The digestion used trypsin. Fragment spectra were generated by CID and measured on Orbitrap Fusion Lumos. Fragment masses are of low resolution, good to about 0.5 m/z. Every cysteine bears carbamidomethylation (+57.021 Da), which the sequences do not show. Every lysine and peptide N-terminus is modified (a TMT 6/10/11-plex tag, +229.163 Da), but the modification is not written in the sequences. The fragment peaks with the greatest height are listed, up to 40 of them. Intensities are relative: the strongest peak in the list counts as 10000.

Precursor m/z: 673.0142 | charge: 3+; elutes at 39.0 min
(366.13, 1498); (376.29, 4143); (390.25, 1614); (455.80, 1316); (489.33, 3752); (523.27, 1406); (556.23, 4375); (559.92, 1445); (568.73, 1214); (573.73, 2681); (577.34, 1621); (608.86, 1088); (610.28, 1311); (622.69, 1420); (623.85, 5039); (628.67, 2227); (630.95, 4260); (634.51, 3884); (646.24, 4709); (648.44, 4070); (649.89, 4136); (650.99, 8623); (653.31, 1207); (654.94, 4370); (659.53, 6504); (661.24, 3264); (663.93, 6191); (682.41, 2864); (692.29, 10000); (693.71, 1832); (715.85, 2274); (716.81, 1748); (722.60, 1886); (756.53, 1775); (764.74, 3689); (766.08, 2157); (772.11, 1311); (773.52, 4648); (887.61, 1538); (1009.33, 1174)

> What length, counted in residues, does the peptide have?
A total of 13 residues.

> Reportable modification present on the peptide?
Yes, it carries phosphorylation on S3.

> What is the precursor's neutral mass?
2016.021 Da [(m/z − 1.00728) × 3].

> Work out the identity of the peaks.
376.29 = y1 +K, 489.33 = y2 +I, 659.53 = y4 +GL, 773.52 = y5 +N, 455.80 = y6++ +H, 577.34 = y8++ +NE, 682.41 = y10++ +PI, 766.08 = y11++ +S(ph), 390.25 = b1 +C, 622.69 = b8++, 764.74 = b11++ +NGL, 556.23 = b3-H3PO4, 653.31 = b4-H3PO4, 573.73 = b8-H3PO4++, 630.95 = b9-H3PO4++, 715.85 = b11-H3PO4++

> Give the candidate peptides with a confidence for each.
CPS(ph)PINEHNGLIK
Match confidence: 0.99

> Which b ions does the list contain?
b1, b8 and b11.